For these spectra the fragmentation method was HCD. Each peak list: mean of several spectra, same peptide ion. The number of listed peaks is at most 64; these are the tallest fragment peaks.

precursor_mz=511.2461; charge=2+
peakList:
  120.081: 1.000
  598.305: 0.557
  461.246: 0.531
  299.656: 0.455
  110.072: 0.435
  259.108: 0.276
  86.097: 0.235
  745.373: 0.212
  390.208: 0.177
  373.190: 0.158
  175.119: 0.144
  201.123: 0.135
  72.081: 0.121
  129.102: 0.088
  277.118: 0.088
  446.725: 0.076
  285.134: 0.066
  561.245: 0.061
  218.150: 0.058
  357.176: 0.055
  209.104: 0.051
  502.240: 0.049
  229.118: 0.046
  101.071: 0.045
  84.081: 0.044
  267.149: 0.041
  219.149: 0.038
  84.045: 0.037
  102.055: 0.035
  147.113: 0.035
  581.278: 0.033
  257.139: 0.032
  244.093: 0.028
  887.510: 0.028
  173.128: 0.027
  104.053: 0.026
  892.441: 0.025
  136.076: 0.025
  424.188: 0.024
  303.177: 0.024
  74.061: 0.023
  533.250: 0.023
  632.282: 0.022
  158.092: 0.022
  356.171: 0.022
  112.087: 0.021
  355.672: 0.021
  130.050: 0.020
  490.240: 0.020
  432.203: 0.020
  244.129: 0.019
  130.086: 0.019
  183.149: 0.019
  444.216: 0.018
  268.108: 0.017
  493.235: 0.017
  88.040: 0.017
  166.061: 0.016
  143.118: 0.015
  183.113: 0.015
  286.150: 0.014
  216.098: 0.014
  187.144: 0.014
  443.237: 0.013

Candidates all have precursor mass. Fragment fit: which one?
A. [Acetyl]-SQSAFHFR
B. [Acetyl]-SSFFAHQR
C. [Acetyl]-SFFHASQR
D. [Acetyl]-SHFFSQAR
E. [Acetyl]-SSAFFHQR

C, namely [Acetyl]-SFFHASQR. Matched b and y ion counts: 5 for A, 6 for B, 15 for C, 7 for D and 6 for E.

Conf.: 0.99
Peaks accounted for:
immonium Q-NH3 84.045
immonium Q 101.071
a1 102.055
immonium H 110.072
immonium R-NH3 112.087
immonium F 120.081
b1 130.050
y1-NH3 158.092
y1 175.119
internal HA 209.104
internal SQ 216.098
internal FH-CO 257.139
b2-H2O 259.108
b2 277.118
internal FH 285.134
y2-NH3 286.150
y5 2+ 299.656
y2 303.177
internal FHA 356.171
y6 2+ 373.190
y3 390.208
b3 424.188
internal FFH 432.203
y4-H2O 443.237
y4-NH3 444.216
y7 2+ 446.725
y4 461.246
prec-H2O 2+ 502.240
a4 533.250
b4 561.245
y5-NH3 581.278
y5 598.305
b5 632.282
y6 745.373
y7 892.441